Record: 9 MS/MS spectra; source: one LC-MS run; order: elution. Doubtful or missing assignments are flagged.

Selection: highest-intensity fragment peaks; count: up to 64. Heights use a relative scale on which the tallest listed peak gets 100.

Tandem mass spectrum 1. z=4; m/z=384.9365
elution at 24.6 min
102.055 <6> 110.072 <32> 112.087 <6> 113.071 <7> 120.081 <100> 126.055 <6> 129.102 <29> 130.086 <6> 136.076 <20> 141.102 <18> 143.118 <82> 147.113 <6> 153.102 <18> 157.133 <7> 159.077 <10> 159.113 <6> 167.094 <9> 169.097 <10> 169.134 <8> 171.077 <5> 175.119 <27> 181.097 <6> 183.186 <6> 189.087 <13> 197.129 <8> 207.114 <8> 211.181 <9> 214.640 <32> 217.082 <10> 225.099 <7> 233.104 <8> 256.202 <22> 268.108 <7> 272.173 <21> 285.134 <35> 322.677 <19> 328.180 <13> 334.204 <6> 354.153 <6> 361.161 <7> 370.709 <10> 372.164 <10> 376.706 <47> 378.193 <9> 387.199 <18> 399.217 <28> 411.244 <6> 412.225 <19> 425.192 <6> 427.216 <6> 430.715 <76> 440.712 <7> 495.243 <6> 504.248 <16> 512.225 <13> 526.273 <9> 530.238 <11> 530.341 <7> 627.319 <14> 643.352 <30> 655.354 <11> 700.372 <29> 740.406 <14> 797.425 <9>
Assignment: FHSASFSETDRPR [0.99]
Monoisotopic mass: 1535.7117 Da
Matched intensity: 48%
Backbone bonds with an ion: 9 of 12
Protein: L-threonine 3-dehydrogenase, mitochondrial (TDH, A0A9L0R4A6)
Residues: 45-57
Protein's organism: Equus caballus
Assigned peaks:
102.055 imm(E)
110.072 imm(H)
112.087 imm(R-NH3)
120.081 imm(F)
159.077 int. SA
175.119 y(1)
189.087 int. SE-CO
214.640 y(3)^2
217.082 int. SE
225.099 int. HS
272.173 y(2)
285.134 b(2)
322.677 y(5)^2
354.153 b(3)-H2O
372.164 b(3)
378.193 y(6)-H2O^2
387.199 y(6)^2
411.244 y(3)-NH3
425.192 b(4)-H2O
430.715 y(7)^2
495.243 y(8)-H2O^2
504.248 y(8)^2
512.225 b(5)-H2O
526.273 y(4)-NH3
530.238 b(5)
627.319 y(5)-NH3

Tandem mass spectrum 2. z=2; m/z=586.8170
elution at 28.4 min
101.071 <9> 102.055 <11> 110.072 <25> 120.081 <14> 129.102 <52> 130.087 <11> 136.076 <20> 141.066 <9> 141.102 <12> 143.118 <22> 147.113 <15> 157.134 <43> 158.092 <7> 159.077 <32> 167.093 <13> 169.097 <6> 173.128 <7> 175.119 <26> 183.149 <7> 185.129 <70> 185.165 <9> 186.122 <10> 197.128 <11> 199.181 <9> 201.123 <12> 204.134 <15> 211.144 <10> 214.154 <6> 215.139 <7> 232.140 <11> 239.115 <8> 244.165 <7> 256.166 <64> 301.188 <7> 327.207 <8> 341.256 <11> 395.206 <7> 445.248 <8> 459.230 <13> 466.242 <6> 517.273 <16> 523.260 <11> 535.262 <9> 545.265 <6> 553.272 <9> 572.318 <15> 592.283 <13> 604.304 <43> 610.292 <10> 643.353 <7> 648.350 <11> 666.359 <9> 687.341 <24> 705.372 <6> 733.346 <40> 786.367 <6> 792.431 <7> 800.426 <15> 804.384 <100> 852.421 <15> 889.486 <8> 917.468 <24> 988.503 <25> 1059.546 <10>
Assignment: LAAIAESGVE[Carbamidomethyl]R [0.70]
Assigned peaks:
102.055 imm(E)
157.134 a(2)
158.092 y(1)-NH3
175.119 y(1)
185.129 b(2)
256.166 b(3)
517.273 y(4)
604.304 y(5)
733.346 y(6)
786.367 y(7)-H2O
804.384 y(7)
917.468 y(8)
988.503 y(9)
1059.546 y(10)

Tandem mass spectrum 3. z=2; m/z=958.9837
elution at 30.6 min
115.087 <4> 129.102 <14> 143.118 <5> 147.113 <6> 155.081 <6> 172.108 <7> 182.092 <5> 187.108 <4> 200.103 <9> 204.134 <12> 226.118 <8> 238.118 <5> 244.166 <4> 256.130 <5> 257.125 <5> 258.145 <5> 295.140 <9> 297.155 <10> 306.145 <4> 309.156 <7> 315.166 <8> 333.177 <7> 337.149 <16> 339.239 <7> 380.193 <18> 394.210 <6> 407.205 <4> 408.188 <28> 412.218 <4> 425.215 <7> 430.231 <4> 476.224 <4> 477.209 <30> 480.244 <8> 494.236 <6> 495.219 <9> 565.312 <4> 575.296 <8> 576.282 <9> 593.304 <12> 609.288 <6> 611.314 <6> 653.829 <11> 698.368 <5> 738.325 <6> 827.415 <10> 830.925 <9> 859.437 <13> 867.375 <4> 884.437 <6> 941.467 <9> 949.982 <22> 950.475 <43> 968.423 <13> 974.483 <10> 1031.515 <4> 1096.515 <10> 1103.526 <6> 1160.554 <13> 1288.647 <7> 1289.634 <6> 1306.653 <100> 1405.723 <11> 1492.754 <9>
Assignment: QAGPASVPLKTEEEFE[Carbamidomethyl]K [0.70]
Assigned peaks:
129.102 y(1)-H2O
147.113 y(1)
155.081 int. GP
172.108 a(2)
182.092 b(2)-H2O
187.108 int. SV
200.103 b(2)
226.118 int. AGP
238.118 int. PAS-H2O
256.130 int. PAS
257.125 b(3)
258.145 int. ASV
297.155 int. AGPA
315.166 y(2)-H2O
333.177 y(2)
337.149 b(4)-NH3
339.239 int. PLK
407.205 b(5)-H2O
408.188 b(5)-NH3
425.215 b(5)
480.244 y(3)
494.236 b(6)-H2O
495.219 b(6)-NH3
593.304 b(7)-H2O
609.288 y(4)
611.314 b(7)
653.829 y(10)^2
698.368 int. PLKTEE
738.325 y(5)
830.925 y(14)^2
859.437 y(15)^2
867.375 y(6)
949.982 prec-H2O^2
950.475 prec-NH3^2
968.423 y(7)
1096.515 y(8)
1288.647 y(10)-H2O
1289.634 y(10)-NH3
1306.653 y(10)
1405.723 y(11)
1492.754 y(12)

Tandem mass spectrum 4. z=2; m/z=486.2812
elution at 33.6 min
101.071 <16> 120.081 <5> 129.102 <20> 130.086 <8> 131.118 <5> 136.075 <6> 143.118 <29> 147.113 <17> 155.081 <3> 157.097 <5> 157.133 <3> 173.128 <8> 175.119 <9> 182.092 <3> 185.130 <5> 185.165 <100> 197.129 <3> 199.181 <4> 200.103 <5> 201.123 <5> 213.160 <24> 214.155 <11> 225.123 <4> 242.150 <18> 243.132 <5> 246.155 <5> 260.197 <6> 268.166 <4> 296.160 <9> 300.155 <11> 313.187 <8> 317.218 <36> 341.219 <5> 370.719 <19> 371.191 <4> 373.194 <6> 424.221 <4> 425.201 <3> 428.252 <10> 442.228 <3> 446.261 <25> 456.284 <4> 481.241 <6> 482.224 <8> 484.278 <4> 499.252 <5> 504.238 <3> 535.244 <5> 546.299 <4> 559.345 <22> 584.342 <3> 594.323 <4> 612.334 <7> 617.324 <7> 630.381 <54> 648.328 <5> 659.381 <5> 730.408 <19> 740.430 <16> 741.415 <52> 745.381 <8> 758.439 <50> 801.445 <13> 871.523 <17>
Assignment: [Carbamidomethyl]-IALLEEAR [0.75]
Assigned peaks:
143.118 a(1)
175.119 y(1)
214.155 a(2)
242.150 b(2)
246.155 y(2)
504.238 y(4)
617.324 y(5)
730.408 y(6)
801.445 y(7)

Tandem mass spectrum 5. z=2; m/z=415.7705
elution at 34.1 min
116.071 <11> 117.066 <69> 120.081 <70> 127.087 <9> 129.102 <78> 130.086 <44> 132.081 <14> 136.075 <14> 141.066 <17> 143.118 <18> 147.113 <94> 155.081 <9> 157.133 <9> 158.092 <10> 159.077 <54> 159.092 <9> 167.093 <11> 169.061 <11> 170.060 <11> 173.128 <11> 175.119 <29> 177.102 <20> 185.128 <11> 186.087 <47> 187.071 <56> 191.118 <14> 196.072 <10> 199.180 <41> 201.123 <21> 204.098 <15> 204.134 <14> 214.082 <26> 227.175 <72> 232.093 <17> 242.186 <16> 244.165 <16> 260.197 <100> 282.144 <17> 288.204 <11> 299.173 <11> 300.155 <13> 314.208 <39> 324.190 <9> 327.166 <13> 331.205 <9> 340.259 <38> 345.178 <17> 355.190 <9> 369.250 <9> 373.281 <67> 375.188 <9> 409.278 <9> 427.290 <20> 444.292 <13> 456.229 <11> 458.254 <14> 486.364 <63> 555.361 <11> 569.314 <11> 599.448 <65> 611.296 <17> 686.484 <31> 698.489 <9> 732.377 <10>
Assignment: [Carbamidomethyl]-SSLIILK [0.80]
Assigned peaks:
117.066 a(1)
129.102 y(1)-H2O
130.086 y(1)-NH3
147.113 y(1)
204.098 a(2)
214.082 b(2)-H2O
232.093 b(2)
242.186 y(2)-H2O
260.197 y(2)
314.208 int. SLI
327.166 b(3)-H2O
340.259 int. LII
345.178 b(3)
373.281 y(3)
427.290 int. SLII
486.364 y(4)
599.448 y(5)
686.484 y(6)

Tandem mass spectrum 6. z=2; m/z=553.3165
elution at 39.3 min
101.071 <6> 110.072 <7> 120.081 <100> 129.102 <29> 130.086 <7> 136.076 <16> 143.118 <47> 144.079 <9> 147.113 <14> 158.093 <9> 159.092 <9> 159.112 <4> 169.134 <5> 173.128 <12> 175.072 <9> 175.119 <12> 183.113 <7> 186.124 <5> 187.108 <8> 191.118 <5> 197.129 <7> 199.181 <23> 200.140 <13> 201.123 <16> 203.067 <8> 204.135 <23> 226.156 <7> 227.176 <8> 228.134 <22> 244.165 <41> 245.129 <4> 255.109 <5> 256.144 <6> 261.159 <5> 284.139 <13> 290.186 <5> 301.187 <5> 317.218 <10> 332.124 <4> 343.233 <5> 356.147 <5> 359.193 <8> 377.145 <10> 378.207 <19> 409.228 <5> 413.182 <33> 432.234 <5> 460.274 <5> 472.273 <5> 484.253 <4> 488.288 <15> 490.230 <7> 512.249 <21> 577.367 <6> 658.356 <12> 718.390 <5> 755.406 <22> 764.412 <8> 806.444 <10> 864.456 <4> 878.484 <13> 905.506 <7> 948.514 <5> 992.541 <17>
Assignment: not identified

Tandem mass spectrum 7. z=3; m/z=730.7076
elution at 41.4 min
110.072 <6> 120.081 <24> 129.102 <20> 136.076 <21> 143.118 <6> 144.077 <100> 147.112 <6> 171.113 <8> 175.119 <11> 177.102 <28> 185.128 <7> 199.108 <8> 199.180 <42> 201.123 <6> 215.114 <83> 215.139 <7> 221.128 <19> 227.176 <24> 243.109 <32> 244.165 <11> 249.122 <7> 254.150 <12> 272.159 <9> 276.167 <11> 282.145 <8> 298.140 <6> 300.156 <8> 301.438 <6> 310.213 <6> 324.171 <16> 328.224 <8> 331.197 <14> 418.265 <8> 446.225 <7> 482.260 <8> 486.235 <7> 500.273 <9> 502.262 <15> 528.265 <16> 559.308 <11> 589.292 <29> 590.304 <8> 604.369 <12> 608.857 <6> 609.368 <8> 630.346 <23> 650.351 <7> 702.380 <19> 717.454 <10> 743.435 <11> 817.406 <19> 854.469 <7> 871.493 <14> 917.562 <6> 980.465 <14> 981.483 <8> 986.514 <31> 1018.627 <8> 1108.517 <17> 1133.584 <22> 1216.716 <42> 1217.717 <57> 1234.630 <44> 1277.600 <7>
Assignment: LASLPTTLDPAEYDISPETR with an M+1 precursor [0.99]
Monoisotopic mass: 2188.0899 Da
Matched intensity: 17%
Backbone bonds with an ion: 10 of 19
Protein: NADH dehydrogenase [ubiquinone] 1 beta subcomplex subunit 4 (NDUFB4, A0A5F5Q3R4)
Residues: 11-30
Protein's organism: Equus caballus
Assigned peaks:
136.076 imm(Y)
175.119 y(1)
185.128 b(2)
244.165 a(3)
254.150 b(3)-H2O
272.159 b(3)
276.167 y(2)
502.262 y(4)
589.292 y(5)
702.380 y(6)
817.406 y(7)
980.465 y(8)
1277.600 y(11)

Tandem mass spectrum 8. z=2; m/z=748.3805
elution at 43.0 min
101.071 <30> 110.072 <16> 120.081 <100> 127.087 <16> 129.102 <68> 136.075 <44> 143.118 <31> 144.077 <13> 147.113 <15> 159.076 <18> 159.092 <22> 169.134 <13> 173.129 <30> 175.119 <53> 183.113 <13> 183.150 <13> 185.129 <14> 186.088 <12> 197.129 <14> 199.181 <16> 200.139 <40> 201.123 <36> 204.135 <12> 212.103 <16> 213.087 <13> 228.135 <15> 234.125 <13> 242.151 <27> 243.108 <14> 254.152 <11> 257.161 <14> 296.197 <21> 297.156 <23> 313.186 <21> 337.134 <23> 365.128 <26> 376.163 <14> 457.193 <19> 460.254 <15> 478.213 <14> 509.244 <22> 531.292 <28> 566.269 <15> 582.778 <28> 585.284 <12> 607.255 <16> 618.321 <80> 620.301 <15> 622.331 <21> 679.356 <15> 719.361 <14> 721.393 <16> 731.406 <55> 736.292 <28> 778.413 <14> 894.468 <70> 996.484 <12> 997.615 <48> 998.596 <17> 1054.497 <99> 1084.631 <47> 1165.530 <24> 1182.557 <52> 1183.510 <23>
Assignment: LSIQC[Carbamidomethyl]YLSALD[Carbamidomethyl]R [0.75]
Assigned peaks:
101.071 imm(Q)
136.075 imm(Y)
173.129 a(2)
175.119 y(1)
183.113 b(2)-H2O
201.123 b(2)
296.197 b(3)-H2O
460.254 y(3)
531.292 y(4)
582.778 y(9)-H2O^2
618.321 y(5)
731.406 y(6)
894.468 y(7)
1054.497 y(8)
1165.530 y(9)-NH3
1182.557 y(9)

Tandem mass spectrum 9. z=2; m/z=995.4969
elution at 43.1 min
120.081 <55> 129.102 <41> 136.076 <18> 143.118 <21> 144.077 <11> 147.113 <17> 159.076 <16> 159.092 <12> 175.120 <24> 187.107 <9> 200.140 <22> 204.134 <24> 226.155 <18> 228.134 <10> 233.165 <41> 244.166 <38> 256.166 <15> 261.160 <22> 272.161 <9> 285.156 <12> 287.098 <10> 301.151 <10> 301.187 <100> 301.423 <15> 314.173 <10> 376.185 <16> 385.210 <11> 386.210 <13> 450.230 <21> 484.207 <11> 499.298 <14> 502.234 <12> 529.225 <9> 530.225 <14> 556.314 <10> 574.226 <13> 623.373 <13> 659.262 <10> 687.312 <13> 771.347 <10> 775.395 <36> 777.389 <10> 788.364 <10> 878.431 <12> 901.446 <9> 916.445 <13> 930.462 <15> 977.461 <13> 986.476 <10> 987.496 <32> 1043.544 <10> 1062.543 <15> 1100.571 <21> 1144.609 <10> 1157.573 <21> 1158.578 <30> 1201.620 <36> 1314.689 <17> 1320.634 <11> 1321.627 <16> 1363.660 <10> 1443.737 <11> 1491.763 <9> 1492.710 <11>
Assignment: FLDGNELTLAD[Carbamidomethyl]C[Carbamidomethyl]NLLPK [0.65]
Assigned peaks:
120.081 imm(F)
129.102 y(1)-H2O
147.113 y(1)
226.155 y(2)-H2O
233.165 a(2)
244.166 y(2)
261.160 b(2)
287.098 int. DGN
376.185 b(3)
530.225 b(5)-NH3
659.262 b(6)-NH3
916.445 y(7)
986.476 b(9)-NH3
987.496 y(8)
1100.571 y(9)
1201.620 y(10)
1314.689 y(11)
1443.737 y(12)

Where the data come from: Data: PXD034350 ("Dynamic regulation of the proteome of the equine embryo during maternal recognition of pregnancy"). Organism: Equus caballus. The study examines how the proteome and transcriptome of the equine embryo change during maternal recognition of pregnancy. Embryos were collected by uterine flushing from mares on days 10 to 13 after ovulation, and proteins were compared mainly between small (≤5 mm) and large (≥7 mm) embryos. Peptides were produced with trypsin as the protease. MS2 spectra: HCD, acquired on Q Exactive HF.